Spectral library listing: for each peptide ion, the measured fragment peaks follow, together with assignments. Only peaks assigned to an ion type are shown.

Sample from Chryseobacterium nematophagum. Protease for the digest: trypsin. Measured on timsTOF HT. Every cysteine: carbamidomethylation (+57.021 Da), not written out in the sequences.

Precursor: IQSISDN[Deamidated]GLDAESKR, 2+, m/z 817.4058
picco 1392.663: 100 "y13"
picco 760.860: 90 "y14^2"
picco 1192.538: 84 "y11"
picco 696.828: 68 "y13^2"
picco 590.331: 60 "y5"
picco 990.487: 59 "y9"
picco 329.186: 57 "b3"
picco 875.454: 55 "y8"
picco 705.351: 45 "y6"
picco 752.350: 43 "y14-NH3^2"
picco 1305.640: 41 "y12"
picco 519.283: 37 "y4"
picco 311.171: 29 "b3-H2O"
picco 424.256: 29 "b4-H2O"
picco 653.317: 21 "y12^2"
picco 759.366: 17 "b7"
picco 529.295: 16 "b5"
Match confidence: secure

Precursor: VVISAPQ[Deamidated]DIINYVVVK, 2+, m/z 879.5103
picco 1288.712: 100 "y11"
picco 1559.870: 13 "y14"
picco 1359.764: 12 "y12"
picco 834.507: 11 "y7"
picco 452.287: 11 "b5-H2O"
picco 1446.781: 11 "y13"
picco 381.247: 10 "b4-H2O"
picco 399.261: 7 "b4"
picco 721.426: 6 "y6"
picco 444.320: 4 "y4"
picco 345.250: 4 "y3"
picco 1062.619: 4 "y9"
picco 470.296: 3 "b5"
picco 680.374: 3 "y12^2"
picco 342.132: 2 "int. PQ[Deamidated]D"
picco 607.384: 2 "y5"
picco 442.303: 2 "a5"
picco 723.888: 2 "y13^2"
picco 682.345: 2 "int. PQ[Deamidated]DIIN"
picco 947.596: 1 "y8"
picco 1413.770: 1 "b13"
picco 312.224: 1 "b3"
picco 371.227: 1 "int. VISA"
picco 1191.666: 1 "y10"
Match confidence: secure